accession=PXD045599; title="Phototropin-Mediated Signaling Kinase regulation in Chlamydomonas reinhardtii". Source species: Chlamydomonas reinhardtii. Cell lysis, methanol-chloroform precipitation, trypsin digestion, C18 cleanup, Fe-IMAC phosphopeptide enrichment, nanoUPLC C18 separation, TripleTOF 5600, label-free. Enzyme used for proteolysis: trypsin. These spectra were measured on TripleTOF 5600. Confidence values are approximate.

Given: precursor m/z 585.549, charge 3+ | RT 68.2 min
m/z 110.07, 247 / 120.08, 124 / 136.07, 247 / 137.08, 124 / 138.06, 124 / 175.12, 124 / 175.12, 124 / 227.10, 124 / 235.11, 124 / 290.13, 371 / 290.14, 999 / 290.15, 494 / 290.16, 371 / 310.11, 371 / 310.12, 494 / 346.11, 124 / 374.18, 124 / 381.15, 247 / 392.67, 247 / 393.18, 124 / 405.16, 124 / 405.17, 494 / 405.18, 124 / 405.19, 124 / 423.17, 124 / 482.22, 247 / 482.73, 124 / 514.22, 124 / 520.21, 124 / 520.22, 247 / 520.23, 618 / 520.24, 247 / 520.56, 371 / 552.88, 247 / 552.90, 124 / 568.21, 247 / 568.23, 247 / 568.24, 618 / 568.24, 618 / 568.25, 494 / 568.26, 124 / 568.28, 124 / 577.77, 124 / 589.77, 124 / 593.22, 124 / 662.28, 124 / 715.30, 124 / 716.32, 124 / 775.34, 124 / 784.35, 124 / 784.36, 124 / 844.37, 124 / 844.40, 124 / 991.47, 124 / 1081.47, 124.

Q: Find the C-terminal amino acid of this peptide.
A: Arginine (R)

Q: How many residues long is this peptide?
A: Peptide length = 14 residues.

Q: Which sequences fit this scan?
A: DGHAPDS[Phospho]LS[Phospho]FYDDR - 0.99

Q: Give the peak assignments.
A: 175.12 -> y1; 290.14 -> y2; 405.17 -> y3; 568.24 -> y4; 715.30 -> y5; 310.11 -> b3; 381.15 -> b4; 593.22 -> b6; 392.67 -> y6-H3PO4++; 775.34 -> b8-H3PO4; 552.88 -> p-H3PO4+++; 110.07 -> imm. H; 120.08 -> imm. F; 136.07 -> imm. Y

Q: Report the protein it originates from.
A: Uncharacterized protein (CHLRE_08g382800v5, A0A2K3DI58), residues 639 to 652.